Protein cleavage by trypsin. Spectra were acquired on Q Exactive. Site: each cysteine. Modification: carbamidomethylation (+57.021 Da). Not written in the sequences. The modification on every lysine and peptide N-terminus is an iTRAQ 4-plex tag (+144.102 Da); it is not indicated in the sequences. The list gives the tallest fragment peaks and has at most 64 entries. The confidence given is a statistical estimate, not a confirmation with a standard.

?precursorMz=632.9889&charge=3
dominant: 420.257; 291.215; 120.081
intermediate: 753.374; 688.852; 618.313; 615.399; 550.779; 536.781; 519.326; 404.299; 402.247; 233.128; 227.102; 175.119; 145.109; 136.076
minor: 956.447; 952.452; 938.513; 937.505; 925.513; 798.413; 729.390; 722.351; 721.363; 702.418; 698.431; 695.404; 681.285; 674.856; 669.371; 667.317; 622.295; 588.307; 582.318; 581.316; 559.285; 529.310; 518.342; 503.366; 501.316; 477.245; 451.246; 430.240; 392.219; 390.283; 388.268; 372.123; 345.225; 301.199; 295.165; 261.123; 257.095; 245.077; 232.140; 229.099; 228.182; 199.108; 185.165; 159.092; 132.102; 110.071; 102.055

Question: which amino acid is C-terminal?
That is leucine or isoleucine (L/I).

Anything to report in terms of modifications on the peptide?
Modifications to report: none.

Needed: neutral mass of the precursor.
Neutral mass = 3 × (m/z − 1.00728) = 1895.945 Da.

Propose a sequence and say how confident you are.
YEEDKFYLEPYL - very strong, 99%

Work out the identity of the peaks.
imm(E) (102.055), imm(F) (120.081), y1 (132.102), imm(Y) (136.076), cleaved tag (145.109), y2 (295.165), y3 (392.219), b5++ (477.245), b6++ (550.779), b4 (681.285), b8++ (688.852), b9++ (753.374)

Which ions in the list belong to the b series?
b4, b5, b6, b8 and b9.